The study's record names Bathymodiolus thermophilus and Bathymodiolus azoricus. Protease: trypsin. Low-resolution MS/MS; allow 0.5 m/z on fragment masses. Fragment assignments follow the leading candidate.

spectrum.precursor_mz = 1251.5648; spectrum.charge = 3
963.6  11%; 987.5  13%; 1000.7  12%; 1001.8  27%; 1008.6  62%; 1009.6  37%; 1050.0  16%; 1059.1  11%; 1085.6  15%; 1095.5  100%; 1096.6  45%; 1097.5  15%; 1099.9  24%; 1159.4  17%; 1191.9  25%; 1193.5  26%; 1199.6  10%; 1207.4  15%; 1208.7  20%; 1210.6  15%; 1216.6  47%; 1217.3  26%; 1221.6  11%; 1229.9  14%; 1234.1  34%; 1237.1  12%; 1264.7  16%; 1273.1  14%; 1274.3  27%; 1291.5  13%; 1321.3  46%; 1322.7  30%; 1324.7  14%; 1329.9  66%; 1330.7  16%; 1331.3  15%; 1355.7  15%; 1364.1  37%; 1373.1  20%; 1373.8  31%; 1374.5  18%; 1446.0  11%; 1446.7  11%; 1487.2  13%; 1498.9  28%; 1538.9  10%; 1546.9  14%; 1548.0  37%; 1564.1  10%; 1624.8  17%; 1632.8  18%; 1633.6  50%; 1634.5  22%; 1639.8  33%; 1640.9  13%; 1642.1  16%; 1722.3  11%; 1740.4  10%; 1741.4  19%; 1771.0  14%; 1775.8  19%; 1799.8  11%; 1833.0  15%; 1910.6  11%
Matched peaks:
  1008.6 y8
  1095.5 y9
  1208.7 y10
  1322.7 y11
  1538.9 y13
  1639.8 y14
  1291.5 y22^2+
  1446.0 y25^2+
  1546.9 y27^2+
  1632.8 y29^2+
  1273.1 b24^2+
  1329.9 b25^2+
  1373.1 b26^2+
  1364.1 b26-H2O^2+
  1009.6 y8 iso1
  1096.6 y9 iso1
  1640.9 y14 iso1
Best match: TGNTN[+0.9840]GDSDHTAISHFSQEITTDNISPEYQSQTR
How sure: tentative
Also possible: TGNTNGDSDHTAISHFSQEITTDNISPEYQSQTR at M+1 - doubtful; TGN[+0.9840]TNGDSDHTAISHFSQEITTDNISPEYQSQTR - doubtful
Deamidation and a 13C precursor both add about 1 Da.